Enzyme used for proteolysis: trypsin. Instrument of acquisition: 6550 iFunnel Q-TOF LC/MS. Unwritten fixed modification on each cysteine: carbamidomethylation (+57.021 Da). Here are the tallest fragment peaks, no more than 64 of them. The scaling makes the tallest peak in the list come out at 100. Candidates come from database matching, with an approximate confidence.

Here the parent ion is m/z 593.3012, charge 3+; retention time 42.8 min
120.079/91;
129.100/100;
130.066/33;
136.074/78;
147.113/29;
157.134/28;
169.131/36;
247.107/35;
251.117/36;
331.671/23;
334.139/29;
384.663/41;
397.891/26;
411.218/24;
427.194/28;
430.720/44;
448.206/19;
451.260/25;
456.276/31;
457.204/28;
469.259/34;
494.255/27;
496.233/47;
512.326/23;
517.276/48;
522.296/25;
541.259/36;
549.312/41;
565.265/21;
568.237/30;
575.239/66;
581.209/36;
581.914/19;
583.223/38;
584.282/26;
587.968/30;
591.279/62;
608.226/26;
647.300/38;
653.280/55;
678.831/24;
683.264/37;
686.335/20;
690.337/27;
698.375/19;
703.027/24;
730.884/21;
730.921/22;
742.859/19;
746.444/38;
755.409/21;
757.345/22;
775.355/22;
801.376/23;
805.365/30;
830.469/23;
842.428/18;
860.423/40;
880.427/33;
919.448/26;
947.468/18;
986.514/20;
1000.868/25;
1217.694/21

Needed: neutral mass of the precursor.
Using (m/z − 1.00728) × 3, the mass is 1776.882 Da.

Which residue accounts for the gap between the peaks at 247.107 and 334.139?
Gap: 87.032 | Match: serine (S) | Residue mass: 87.032

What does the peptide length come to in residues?
15 residues.

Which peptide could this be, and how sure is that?
AQLDYVDLYLIHSPM (confidence 0.99)

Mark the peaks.
Y immonium (136.074); y2 (247.107); y3 (334.139); y7²⁺ (430.720); y5 (584.282); b5 (591.279); b6 (690.337); b7 (805.365); y7-H2O (842.428); y7 (860.423)

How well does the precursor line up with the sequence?
The theoretical m/z is 593.2992, which gives an error of +3.4 ppm.